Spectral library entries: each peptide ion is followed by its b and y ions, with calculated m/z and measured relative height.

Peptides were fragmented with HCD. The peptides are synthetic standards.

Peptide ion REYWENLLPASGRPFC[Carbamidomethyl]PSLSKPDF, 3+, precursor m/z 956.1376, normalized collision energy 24
- 281.113/3 y2
- 378.166/74 y3
- 439.693/3 b6 2+
- 496.235/6 b7 2+
- 506.261/6 y4
- 552.777/3 b8 2+
- 593.293/6 y5
- 764.336/3 b5
- 786.900/10 b13 2+
- 878.379/5 b6
- 881.933/6 y16 2+
- 890.462/6 y8
- 908.960/4 b15 2+
- 938.475/2 y17 2+
- 988.975/13 b16 2+
- 991.463/9 b7
- 1052.038/3 y19 2+
- 1081.018/7 b18 2+
- 1104.547/10 b8
- 1137.560/22 b19 2+
- 1181.076/31 b20 2+
- 1245.123/100 b21 2+
- 1291.131/2 y22 2+
- 1294.614/3 y11
- 1762.858/2 y16

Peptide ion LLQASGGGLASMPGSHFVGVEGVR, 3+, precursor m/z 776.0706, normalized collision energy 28
- 175.119/8 y1
- 227.175/44 b2
- 331.209/11 y3
- 355.234/59 b3
- 426.271/22 b4
- 460.251/8 y4
- 513.303/9 b5
- 543.788/3 y10 2+
- 559.320/3 y5
- 570.325/3 b6
- 616.341/24 y6
- 620.825/81 y12 2+
- 627.346/3 b7
- 684.367/6 b8
- 686.346/21 y13 2+
- 715.410/12 y7
- 729.862/41 y14 2+
- 765.380/57 y15 2+
- 821.922/13 y16 2+
- 850.433/23 y17 2+
- 862.478/12 y8
- 878.944/33 y18 2+
- 907.454/74 y19 2+
- 950.970/100 y20 2+
- 955.521/4 b11
- 986.489/91 y21 2+
- 999.537/7 y9
- 1050.518/27 y22 2+
- 1240.635/68 b14
- 1240.643/68 y12
- 1371.684/3 y13
- 1458.716/10 y14

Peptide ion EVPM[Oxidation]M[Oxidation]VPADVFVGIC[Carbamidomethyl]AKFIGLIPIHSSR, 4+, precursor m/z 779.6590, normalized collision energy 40
- 175.119/12 y1
- 229.118/4 b2
- 243.625/13 y4 2+
- 262.151/2 y2
- 300.167/4 y5 2+
- 326.171/3 b3
- 348.693/24 y6 2+
- 349.183/19 y3
- 405.235/3 y7 2+
- 486.242/32 y4
- 599.326/11 y5
- 696.379/100 y6
- 799.945/2 y14 2+
- 809.463/8 y7
- 884.998/7 y16 2+
- 922.547/3 y8
- 934.532/4 y17 2+
- 979.568/22 y9
- 1008.067/4 y18 2+
- 1092.652/11 y10
- 1199.159/3 y22 2+
- 1239.721/11 y11
- 1367.816/3 y12
- 1438.853/2 y13
- 1598.884/2 y14
- 1768.989/2 y16